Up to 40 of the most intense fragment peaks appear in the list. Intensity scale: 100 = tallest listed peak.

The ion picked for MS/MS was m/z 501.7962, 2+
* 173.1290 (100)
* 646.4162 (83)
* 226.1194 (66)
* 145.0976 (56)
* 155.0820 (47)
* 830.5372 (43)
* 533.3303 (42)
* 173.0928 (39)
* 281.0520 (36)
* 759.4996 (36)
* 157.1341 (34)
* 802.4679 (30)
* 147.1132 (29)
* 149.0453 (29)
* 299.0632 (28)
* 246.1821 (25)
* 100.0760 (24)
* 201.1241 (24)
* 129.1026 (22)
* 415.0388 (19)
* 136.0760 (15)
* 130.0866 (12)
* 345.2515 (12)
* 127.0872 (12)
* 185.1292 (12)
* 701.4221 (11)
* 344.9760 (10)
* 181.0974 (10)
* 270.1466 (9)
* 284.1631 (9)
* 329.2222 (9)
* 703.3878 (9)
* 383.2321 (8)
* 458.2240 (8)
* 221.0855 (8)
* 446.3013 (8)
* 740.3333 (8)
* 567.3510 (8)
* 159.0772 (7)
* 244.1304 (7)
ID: SITGADLVVK (0.99)
Elemental formula: C44H79N11O15; Calculated monoisotopic mass: 1001.5757 Da; Precursor error: +2.1 ppm; Share of listed intensity explained: 27%; Bond coverage: 5 of 9; Organism: Saccharomyces cerevisiae; Measured neutral mass: 1001.578 Da
Peak labels: {"y1-H2O": 129.1026, "y1-NH3": 130.0866, "y1": 147.1132, "a2": 173.1290, "b2": 201.1241, "y2": 246.1821, "b3-H2O": 284.1631, "y3": 345.2515, "y7": 701.4221, "y8": 802.4679}
Probable second peptide in the scan: ATAIISTVVK/2 at m/z 501.82, with b2 173.0928, b3 244.1304, y4 446.3013, y5 533.3303, y6 646.4162, y7 759.4996, y8 830.5372

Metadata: The sample derives from Saccharomyces cerevisiae. Experimental condition: material: mitochondria; genotype: wild type; method: Orbitrap Exploris 480, DDA positive mode. Digested with trypsin. Fragment ions were generated by HCD.